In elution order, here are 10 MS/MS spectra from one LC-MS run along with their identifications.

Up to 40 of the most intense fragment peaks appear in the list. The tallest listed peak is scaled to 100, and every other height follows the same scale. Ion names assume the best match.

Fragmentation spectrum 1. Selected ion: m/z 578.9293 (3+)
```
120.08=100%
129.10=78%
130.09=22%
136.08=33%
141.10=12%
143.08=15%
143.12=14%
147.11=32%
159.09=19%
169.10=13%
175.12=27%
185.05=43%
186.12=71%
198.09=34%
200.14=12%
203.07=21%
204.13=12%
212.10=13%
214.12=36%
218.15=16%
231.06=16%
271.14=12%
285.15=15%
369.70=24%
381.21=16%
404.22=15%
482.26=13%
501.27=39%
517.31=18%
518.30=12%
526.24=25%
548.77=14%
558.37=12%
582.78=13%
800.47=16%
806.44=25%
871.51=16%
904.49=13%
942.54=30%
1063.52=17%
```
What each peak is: imm F at 120.08, y1-18 at 129.10, y1-17 at 130.09, imm Y at 136.08, y1 at 147.11, y2-18 at 200.14, a2 at 203.07, y2 at 218.15, b2 at 231.06, y3 at 381.21, y4 at 482.26, y7 at 806.44
Possible peptides:
  DDFNGGHADPNLTYAK - very likely, 90%
Backbone bonds with an ion: 6 of 15
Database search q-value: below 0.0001
Protein: UDP-Glucose-Pyrophosphorylase/Phosphoglucomutase (UGP/PGM, B7GE51)
Precursor neutral mass: 1733.766 Da

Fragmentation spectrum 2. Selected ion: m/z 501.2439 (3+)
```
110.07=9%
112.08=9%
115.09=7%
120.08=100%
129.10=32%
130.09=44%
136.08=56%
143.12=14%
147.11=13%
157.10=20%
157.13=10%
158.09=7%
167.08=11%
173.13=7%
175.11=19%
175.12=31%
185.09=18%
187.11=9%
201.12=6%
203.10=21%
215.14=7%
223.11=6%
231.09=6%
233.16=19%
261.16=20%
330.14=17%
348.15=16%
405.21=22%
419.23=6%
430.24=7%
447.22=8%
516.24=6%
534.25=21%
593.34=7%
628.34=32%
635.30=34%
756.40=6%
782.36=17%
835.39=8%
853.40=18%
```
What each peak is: imm F at 120.08, imm Y at 136.08, y1-17 at 158.09, a2 at 175.11, y1 at 175.12, b2-18 at 185.09, b2 at 203.10, int. TE at 231.09, int. PSY-18 at 330.14, int. PSY at 348.15, y3 at 405.21, int. VAFT at 419.23, int. PSYV at 447.22, y4-18 at 516.24, y4 at 534.25, y5 at 635.30, y6 at 782.36, y7-18 at 835.39, y7 at 853.40
Possible peptides:
  TTPSYVAFTETER - near certain, 99%
Backbone bonds with an ion: 7 of 12
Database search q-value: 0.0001
Protein: Protein heat shock protein Hsp70 (HSP70A, B7FQ84)
Precursor neutral mass: 1500.710 Da

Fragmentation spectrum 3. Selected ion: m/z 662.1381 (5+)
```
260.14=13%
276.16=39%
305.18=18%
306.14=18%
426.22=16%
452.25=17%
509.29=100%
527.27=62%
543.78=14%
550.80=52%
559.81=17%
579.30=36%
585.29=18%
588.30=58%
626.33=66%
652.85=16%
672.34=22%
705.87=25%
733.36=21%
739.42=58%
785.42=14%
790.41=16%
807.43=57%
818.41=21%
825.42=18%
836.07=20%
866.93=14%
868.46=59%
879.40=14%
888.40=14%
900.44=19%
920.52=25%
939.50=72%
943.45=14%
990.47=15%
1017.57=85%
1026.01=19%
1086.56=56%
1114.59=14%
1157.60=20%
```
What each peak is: y3 at 426.22, y4 at 527.27, y9^2 at 543.78, y10^2 at 579.30, y5 at 626.33, y6 at 739.42, b16^2 at 818.41, y7 at 868.46, y8 at 939.50, y9 at 1086.56, b11 at 1114.59, y10 at 1157.60
Possible peptides:
  VALDTGVHAIHPGYGFLSENAAFAELVTNHR - very likely, 90%
Backbone bonds with an ion: 10 of 30
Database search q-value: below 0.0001
Protein: Biotin carboxylase (PTTT1_LOCUS44121, A0A8J9SUM0)
Precursor neutral mass: 3305.654 Da
Probably co-isolated: FGTPLNQLFGTK/2 at m/z 661.86, with y3 at 305.18, b3 at 306.14, y4 at 452.25, y7 at 807.43, y8 at 920.52, y9 at 1017.57

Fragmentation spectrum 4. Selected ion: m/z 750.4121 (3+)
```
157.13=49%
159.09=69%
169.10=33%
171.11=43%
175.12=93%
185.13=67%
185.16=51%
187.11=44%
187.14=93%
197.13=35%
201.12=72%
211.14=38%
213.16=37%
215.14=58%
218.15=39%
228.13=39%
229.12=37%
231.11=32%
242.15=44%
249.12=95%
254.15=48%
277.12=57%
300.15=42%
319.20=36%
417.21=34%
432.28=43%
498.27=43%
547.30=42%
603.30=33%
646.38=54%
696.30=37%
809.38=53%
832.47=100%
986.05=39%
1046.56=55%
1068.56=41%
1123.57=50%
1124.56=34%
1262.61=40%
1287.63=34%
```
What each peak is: a2 at 187.14, b2-18 at 197.13, y2-17 at 201.12, b2 at 215.14, y2 at 218.15, b3-18 at 254.15, y3 at 319.20, y4 at 432.28, y5 at 547.30, y6 at 646.38, y8 at 832.47, y10 at 1046.56, y20^2 at 1068.56
Possible peptides:
  ITGM[Oxidation]AFRVPTIDVSVVDLTAK - very likely, 90%
Backbone bonds with an ion: 9 of 20
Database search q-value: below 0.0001
Protein: Glyceraldehyde-3-phosphate dehydrogenase (GapC1, Q9M7R4)
Precursor neutral mass: 2248.214 Da

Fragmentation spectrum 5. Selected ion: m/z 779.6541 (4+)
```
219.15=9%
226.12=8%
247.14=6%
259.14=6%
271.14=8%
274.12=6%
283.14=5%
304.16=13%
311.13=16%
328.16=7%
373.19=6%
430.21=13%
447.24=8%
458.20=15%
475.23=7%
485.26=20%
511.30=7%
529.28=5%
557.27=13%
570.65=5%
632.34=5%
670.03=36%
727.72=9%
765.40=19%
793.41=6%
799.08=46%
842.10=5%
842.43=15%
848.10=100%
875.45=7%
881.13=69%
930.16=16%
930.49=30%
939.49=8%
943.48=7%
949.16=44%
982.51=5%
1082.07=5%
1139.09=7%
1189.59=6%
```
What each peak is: int. FV-28 at 219.15, int. FV at 247.14, b3 at 271.14, int. VGF at 304.16, b4-17 at 311.13, b4 at 328.16, a5 at 447.24, b5-17 at 458.20, b5 at 475.23, y9^2 at 485.26, y5 at 511.30, b6-17 at 557.27, y17^3 at 632.34, y18^3 at 670.03, y21^3 at 765.40, y22^3 at 799.08, y23^3 at 848.10, y24^3 at 881.13, y25^3 at 930.16, y25^3 iso1 at 930.49, y17-17^2 at 939.49, y26^3 at 949.16, y20-17^2 at 1082.07, y21-17^2 at 1139.09
Possible peptides:
  GNVGFVFTNGDLGEIREVLESNTRPAPAR - very likely, 90%
Backbone bonds with an ion: 10 of 28
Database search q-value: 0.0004
Protein: Large ribosomal subunit protein uL10-like insertion domain-containing protein (PTTT1_LOCUS16988, A0A8J9X1H6)
Precursor neutral mass: 3114.587 Da

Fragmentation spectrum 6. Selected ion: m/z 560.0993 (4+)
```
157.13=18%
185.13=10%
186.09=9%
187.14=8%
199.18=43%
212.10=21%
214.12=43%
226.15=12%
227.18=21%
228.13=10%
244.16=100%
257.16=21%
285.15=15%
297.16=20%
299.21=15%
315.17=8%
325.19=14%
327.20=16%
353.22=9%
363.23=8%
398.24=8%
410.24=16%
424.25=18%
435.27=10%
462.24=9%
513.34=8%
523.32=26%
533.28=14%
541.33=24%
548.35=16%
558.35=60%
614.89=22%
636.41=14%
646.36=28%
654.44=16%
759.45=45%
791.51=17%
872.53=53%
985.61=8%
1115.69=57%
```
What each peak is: int. IA-28 at 157.13, int. IA at 185.13, int. AGG at 186.09, a2 at 199.18, int. PN at 212.10, int. GGV at 214.12, y2-18 at 226.15, b2 at 227.18, int. NI at 228.13, y2 at 244.16, int. AGGV at 285.15, int. GGVT at 315.17, int. LPN at 325.19, int. LGGV at 327.20, int. VLPN at 424.25, int. IHAI at 435.27, int. PNIH at 462.24, a6 at 513.34, b6-18 at 523.32, int. PNIHA at 533.28, b6 at 541.33, y10^2 at 558.35, y11^2 at 614.89, b7-18 at 636.41, int. PNIHAI at 646.36, y7 at 791.51, y10 at 1115.69
Possible peptides:
  LLGGVTIAAGGVLPNIHAILLPK - very likely, 90%
Backbone bonds with an ion: 6 of 22
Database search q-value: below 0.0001
Protein: Histone H2A (PTTT1_LOCUS54845, A0A8J9X9J9)
Precursor neutral mass: 2236.368 Da

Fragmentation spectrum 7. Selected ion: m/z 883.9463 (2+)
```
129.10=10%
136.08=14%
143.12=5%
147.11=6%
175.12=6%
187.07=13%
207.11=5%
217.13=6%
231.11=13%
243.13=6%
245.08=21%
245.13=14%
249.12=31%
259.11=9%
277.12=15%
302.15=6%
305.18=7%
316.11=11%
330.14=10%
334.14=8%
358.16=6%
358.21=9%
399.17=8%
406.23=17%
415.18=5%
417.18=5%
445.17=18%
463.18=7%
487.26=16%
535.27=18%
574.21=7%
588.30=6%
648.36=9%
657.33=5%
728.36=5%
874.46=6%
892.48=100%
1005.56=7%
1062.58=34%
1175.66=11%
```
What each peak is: y1-18 at 129.10, y1 at 147.11, int. AD at 187.07, int. PF-28 at 217.13, int. EL at 243.13, int. DE at 245.08, int. PF at 245.13, a2 at 249.12, b2-18 at 259.11, b2 at 277.12, y3 at 305.18, int. ADE at 316.11, b3-18 at 330.14, int. FAD at 334.14, int. DEL at 358.16, int. IPF at 358.21, y4 at 406.23, int. DELG at 415.18, b4-18 at 445.17, b4 at 463.18, int. PFIE at 487.26, y5 at 535.27, b5-18 at 574.21, int. PFIET at 588.30, y6 at 648.36, y8-18 at 874.46, y8 at 892.48, y9 at 1005.56, y10 at 1062.58, y11 at 1175.66
Possible peptides:
  EFADELGIPFIETSAK - near certain, 99%
Backbone bonds with an ion: 11 of 15
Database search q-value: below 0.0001
Protein: Uncharacterized protein (PTTT1_LOCUS51501, A0A8J9SJ86)
Precursor neutral mass: 1765.878 Da

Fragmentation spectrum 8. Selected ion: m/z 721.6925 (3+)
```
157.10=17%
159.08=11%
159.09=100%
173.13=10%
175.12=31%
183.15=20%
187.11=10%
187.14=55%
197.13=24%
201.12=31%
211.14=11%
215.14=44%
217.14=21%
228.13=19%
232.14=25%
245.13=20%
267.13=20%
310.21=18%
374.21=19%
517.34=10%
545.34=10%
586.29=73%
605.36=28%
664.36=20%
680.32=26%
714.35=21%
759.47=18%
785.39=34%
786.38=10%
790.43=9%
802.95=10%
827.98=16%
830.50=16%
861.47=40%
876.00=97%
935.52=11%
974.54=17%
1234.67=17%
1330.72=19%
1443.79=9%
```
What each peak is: y1 at 175.12, a2 at 217.14, b2 at 245.13, y3 at 374.21, y5 at 586.29, y6 at 714.35, y7 at 785.39
Possible peptides:
  MLIGMVDSVFADVAQPDQAR - very likely, 90%
Backbone bonds with an ion: 6 of 19
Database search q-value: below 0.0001
Protein: rRNA 2'-O-methyltransferase fibrillarin (PHATRDRAFT_48920, B7G8V5)
Precursor neutral mass: 2162.056 Da

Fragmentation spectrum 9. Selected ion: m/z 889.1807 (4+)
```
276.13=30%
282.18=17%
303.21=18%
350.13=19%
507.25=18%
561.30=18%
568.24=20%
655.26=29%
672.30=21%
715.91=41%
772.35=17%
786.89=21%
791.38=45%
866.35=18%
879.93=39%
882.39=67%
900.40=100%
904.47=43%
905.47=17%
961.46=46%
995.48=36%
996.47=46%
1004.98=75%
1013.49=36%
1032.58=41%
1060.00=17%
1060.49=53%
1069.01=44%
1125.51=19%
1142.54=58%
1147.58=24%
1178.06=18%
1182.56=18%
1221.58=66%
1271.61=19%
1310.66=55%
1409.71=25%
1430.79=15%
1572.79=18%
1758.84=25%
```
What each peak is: int. FQ at 276.13, y2 at 303.21, int. YGE at 350.13, y4 at 561.30, b6-17 at 568.24, b7-17 at 655.26, b7 at 672.30, y12^2 at 786.89, y6 at 791.38, y14^2 at 879.93, b9-18 at 882.39, b9 at 900.40, y7 at 904.47, y15^2 at 961.46, b10-18 at 995.48, b10-17 at 996.47, y16^2 at 1004.98, b10 at 1013.49, y8 at 1032.58, y17-18^2 at 1060.00, y17-17^2 at 1060.49, y17^2 at 1069.01, y18^2 at 1142.54, y9 at 1147.58, y19^2 at 1178.06, b12-17 at 1182.56, y20^2 at 1221.58, y10 at 1310.66, y11 at 1409.71, y12 at 1572.79, y14 at 1758.84
Possible peptides:
  QPSTGNSLDIVSAFQSYGEYVYDKITEEERK - near certain, 99%
Backbone bonds with an ion: 19 of 30
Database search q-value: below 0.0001
Protein: Dihydroxy-acid/6-phosphogluconate dehydratase N-terminal domain-containing protein (PTTT1_LOCUS13352, A0A8J9X4X7)
Precursor neutral mass: 3552.694 Da

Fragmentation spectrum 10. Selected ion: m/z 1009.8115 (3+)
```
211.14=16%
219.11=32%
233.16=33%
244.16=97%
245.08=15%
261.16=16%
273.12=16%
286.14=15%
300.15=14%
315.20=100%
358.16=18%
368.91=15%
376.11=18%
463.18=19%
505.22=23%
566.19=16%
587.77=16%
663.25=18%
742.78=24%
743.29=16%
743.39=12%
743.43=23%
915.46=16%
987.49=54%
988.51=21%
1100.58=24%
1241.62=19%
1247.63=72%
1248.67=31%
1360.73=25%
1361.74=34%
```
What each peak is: b2 at 219.11, int. IF-28 at 233.16, y2 at 244.16, int. ED at 245.08, int. IF at 261.16, y3 at 315.20, int. IDE at 358.16, b4 at 463.18, int. FIDE at 505.22, b6 at 663.25, y7 at 743.43, y9 at 987.49, y18-18^2 at 988.51, y10 at 1100.58, y11 at 1247.63, y12 at 1360.73, y12 iso1 at 1361.74
Possible peptides:
  AFEDAEANADDYNGAIIFIDEIDSIAPK - very likely, 90%
Backbone bonds with an ion: 10 of 27
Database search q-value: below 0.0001
Protein: Cell division cycle protein 48 (sCdc48, B7G1T3)
Precursor neutral mass: 3026.413 Da

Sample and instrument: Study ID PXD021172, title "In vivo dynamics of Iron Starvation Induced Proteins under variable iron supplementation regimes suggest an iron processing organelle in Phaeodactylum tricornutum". The material is from Phaeodactylum tricornutum. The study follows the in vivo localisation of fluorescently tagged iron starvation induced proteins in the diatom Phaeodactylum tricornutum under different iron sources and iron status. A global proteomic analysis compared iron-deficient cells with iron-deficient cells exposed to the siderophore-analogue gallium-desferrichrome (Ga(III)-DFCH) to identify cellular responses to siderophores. Experimental condition: material: cells. enzyme=trypsin. Mass spectrometer used: Q Exactive Plus.